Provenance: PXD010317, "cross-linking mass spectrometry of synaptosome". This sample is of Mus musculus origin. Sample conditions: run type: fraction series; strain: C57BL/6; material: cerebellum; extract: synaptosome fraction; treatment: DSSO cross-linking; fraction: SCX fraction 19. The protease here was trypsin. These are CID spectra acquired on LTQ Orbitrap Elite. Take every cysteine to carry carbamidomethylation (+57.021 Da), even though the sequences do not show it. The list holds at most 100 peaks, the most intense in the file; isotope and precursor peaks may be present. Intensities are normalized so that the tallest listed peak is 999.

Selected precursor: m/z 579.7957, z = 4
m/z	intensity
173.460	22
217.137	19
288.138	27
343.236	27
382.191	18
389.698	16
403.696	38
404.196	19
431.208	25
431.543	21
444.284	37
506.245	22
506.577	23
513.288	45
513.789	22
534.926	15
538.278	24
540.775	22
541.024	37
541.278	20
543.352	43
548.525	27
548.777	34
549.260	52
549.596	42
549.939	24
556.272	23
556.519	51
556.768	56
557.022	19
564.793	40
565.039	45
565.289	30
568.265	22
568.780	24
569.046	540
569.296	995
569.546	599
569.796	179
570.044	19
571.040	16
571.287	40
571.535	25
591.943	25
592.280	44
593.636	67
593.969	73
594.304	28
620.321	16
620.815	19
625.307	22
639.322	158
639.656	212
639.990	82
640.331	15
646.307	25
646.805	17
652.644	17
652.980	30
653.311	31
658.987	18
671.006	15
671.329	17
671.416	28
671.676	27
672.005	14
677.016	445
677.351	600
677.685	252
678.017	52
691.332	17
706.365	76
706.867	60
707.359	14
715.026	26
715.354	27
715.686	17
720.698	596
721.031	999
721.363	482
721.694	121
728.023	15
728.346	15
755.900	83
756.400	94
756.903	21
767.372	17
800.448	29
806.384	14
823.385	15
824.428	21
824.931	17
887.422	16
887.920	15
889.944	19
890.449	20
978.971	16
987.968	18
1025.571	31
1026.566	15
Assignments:
ion	m/z
y3	343.236
y4	444.284
y5	543.352
y6	671.416
y7	800.448
y9	1025.571
y9^2	513.288
y12^2	706.365
y13^2	755.900
y14^2	824.428
y15^2	889.944
y15^3	593.636
y16^3	639.322
y17^3	677.016
y18^3	720.698
y18^4	540.775
b2	288.138
b4	538.278
b6	806.384
b6^2	403.696
b10^2	646.307
b10^3	431.208
b12^3	506.245
b13^2	823.385
b13^3	549.260
b14^2	887.422
b14^3	591.943
internal MLH	382.191
b6^2 iso1	404.196
b10^3 iso1	431.543
b12^3 iso1	506.577
y9^2 iso1	513.789
y18^4 iso1	541.024
y18^4 iso2	541.278
b13^3 iso1	549.596
b14^3 iso1	592.280
y15^3 iso1	593.969
y15^3 iso2	594.304
y16^3 iso1	639.656
y16^3 iso2	639.990
b10^2 iso1	646.805
y17^3 iso1	677.351
y17^3 iso2	677.685
y17^3 iso3	678.017
y12^2 iso1	706.867
y18^3 iso1	721.031
y18^3 iso2	721.363
y18^3 iso3	721.694
y13^2 iso1	756.400
y13^2 iso2	756.903
y14^2 iso1	824.931
b14^2 iso1	887.920
y15^2 iso1	890.449
y9 iso1	1026.566
First choice: [+43.0058]-LMLHMHVDRDPQEQVTPVK - weak, 50%
Neutral mass: 2315.154 Da